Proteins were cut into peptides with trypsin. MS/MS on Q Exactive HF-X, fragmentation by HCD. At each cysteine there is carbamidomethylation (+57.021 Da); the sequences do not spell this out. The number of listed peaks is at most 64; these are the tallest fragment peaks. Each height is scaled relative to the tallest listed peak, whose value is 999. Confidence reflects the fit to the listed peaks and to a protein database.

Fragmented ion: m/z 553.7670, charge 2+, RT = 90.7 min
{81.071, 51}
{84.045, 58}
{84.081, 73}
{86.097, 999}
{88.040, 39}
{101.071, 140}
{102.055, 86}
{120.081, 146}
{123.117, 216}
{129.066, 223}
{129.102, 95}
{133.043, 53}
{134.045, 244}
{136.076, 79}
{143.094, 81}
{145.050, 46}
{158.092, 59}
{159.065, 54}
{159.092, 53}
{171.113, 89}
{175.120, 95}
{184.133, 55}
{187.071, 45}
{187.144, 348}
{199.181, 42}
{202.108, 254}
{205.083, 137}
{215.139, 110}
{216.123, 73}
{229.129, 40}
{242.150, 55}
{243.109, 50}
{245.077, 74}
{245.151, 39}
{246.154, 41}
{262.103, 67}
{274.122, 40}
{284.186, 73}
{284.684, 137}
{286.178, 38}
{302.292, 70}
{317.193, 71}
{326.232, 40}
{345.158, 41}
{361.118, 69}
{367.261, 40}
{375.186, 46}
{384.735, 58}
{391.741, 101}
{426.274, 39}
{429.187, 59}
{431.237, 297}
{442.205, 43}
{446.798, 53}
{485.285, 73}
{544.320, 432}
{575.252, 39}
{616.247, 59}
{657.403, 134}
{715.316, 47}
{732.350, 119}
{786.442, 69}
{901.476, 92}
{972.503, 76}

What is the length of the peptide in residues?
It has 10 residues.

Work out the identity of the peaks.
134.045 [y1]; 205.083 [y2]; 262.103 [y3]; 375.186 [y4]; 243.109 [b2]; 429.187 [b3]; 732.350 [b6]; 187.071 [y2-H2O]; 616.247 [b5-NH3]; 715.316 [b6-NH3]; 101.071 [a1]; 242.150 [IGA internal]; 84.045 [immonium Q-NH3]; 86.097 [immonium L/I]; 88.040 [immonium D]; 120.081 [immonium F]; 159.092 [immonium W]

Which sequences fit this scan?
{"QNWFGVIGAD": "very strong, 99%"}

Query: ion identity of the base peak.
The peak at m/z 86.097 is immonium L/I: the immonium ion of leucine or isoleucine.

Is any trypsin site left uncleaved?
None were missed.